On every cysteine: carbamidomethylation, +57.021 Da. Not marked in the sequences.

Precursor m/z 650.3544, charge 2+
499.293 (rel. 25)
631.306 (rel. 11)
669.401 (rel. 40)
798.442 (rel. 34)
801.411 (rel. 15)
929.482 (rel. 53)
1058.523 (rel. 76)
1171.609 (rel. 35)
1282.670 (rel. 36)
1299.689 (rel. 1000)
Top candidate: KLEMEGLPNLR
Match confidence: 99%
Modifications: none
Elemental formula: C56H98N16O17S
Calculated mass: 1298.7017 Da
Mass error: -5.7 ppm
Matched intensity: 22%
Cleavages seen: 6 of 10
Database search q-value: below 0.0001
Residues whose order the peaks leave open: G6-L7, P8-R11
Assigned peaks: 1058.523 = y9, 929.482 = y8, 669.401 = y6, 1171.609 = y10, 798.442 = y7, 499.293 = y4, 801.411 = b7, 631.306 = b5

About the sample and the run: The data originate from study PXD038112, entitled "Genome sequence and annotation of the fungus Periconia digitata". Sample organism: Periconia digitata. Sample details: strain: Y3 (CNCM I-4278); material: mycelium. Cleavage enzyme: trypsin. Measurements were performed with timsTOF Pro as the instrument.